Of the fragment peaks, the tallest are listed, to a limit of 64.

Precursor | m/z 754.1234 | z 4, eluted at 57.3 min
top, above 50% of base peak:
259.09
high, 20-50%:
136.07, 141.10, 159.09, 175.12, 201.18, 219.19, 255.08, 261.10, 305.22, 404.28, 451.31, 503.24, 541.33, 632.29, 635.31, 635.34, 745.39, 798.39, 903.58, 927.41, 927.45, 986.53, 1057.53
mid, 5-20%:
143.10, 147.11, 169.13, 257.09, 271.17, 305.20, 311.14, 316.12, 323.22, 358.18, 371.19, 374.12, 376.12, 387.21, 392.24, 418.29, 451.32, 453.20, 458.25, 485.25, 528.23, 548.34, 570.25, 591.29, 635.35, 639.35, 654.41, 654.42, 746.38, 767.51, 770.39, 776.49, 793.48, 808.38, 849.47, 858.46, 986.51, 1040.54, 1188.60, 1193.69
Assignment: [iTRAQ8plex]-SQDYEIGDGTTGVVVMAGALLEQAER
Confidence in the match: fairly high, 90%
PTMs: an iTRAQ 8-plex tag on the N-terminus; Molecular formula: C121[13C]7H209N34[15N]O46S; Theoretical neutral mass: 3012.5017 Da; Mass error: -12.3 ppm; Intensity explained: 25%; Backbone bonds with an ion: 11 of 25; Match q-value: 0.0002
Fragment annotation: 175.12 (y(1)) | 632.29 (y(5)) | 745.39 (y(6)) | 858.46 (y(7)) | 986.53 (y(9)) | 1188.60 (y(11)) | 392.24 (b(1)) | 635.34 (b(3)) | 798.39 (b(4)) | 927.45 (b(5)) | 1040.54 (b(6)) | 358.18 (y(3)-NH3) | 485.25 (y(4)-H2O) | 136.07 (immonium Y) | 305.22 (intact tag)

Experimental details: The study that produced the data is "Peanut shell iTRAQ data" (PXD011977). Species sampled: Arachis hypogaea. The sample: run type: fraction series; material: shell; extract: high-pH reversed-phase peptide fraction; itraq channels: mixed treatment conditions. The protein sample was treated with trypsin for digestion. Recorded on TripleTOF 5600.